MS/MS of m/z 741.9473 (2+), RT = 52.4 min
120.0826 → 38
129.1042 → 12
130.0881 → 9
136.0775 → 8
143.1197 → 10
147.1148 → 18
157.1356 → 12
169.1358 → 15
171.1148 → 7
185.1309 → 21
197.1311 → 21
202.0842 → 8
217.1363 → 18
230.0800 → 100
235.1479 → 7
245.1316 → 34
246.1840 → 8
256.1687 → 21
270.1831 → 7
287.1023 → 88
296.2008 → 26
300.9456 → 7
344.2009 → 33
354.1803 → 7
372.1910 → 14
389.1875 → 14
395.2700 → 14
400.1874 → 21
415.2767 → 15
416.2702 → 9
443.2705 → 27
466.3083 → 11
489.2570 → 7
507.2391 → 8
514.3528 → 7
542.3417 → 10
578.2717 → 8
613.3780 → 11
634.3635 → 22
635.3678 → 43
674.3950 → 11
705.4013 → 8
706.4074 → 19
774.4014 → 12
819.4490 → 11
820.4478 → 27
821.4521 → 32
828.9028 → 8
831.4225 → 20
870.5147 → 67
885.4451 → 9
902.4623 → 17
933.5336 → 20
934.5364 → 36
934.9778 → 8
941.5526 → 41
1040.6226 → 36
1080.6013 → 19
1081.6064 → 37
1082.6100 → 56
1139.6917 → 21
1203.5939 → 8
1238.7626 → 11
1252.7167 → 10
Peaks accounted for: 120.0826 is imm. F, 129.1042 is y1-H2O+, 130.0881 is y1-NH3+, 147.1148 is y1+, 217.1363 is a2+, 245.1316 is b2+, 270.1831 is VVA internal, 296.2008 is PVV internal, 344.2009 is b3+, 395.2700 is PVVV internal, 415.2767 is a4+, 443.2705 is b4+, 466.3083 is PVVVA internal, 542.3417 is b5+, 613.3780 is b6+, 674.3950 is y6+, 870.5147 is y8+, 941.5526 is y9+, 1040.6226 is y10+, 1139.6917 is y11+, 1238.7626 is y12+
Call: FPVVVAPVTGQLQK (99%)
Modified residues: none | Molecular formula: C70H115N17O18 | Calculated mass: 1481.8606 Da | Mass error: +13.1 ppm | Matched intensity: 36% | Bond coverage: 7 of 13 | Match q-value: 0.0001 | Stretches of unproven order: F1-P2, P7-V8, T9-Q13

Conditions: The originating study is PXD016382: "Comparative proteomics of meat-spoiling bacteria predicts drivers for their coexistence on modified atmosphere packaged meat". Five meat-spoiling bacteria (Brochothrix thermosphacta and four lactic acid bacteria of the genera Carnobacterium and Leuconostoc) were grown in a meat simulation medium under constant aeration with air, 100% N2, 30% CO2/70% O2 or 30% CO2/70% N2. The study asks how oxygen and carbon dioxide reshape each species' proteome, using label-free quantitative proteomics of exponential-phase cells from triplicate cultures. The sample: material: bacterial cells; medium: meat simulation medium; time: exponential growth phase. The peptides come from proteins digested with trypsin. Note that the data were acquired on Q Exactive HF-X with HCD fragmentation.